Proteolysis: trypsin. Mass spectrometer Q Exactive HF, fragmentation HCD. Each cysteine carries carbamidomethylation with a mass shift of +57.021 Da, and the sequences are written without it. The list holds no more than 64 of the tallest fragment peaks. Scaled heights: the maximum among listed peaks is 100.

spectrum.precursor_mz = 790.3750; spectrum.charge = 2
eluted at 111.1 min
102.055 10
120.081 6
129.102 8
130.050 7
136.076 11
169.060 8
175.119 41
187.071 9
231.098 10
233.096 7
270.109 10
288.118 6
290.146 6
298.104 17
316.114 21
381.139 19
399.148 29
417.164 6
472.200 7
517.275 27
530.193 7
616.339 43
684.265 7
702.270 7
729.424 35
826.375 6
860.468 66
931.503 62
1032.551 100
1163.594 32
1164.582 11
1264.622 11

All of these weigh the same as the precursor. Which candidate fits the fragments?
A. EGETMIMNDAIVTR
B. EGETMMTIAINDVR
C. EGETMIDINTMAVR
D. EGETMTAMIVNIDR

Answer: D

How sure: 99%
Peak annotations:
102.055,a1
169.060,b2-18
175.119,y1
187.071,b2
231.098,int ET
233.096,int TM
288.118,a3
290.146,y2
298.104,b3-18
316.114,b3
399.148,b4-18
417.164,b4
517.275,y4
530.193,b5-18
616.339,y5
702.270,b7-18
729.424,y6
860.468,y7
931.503,y8
1032.551,y9
1163.594,y10
1264.622,y11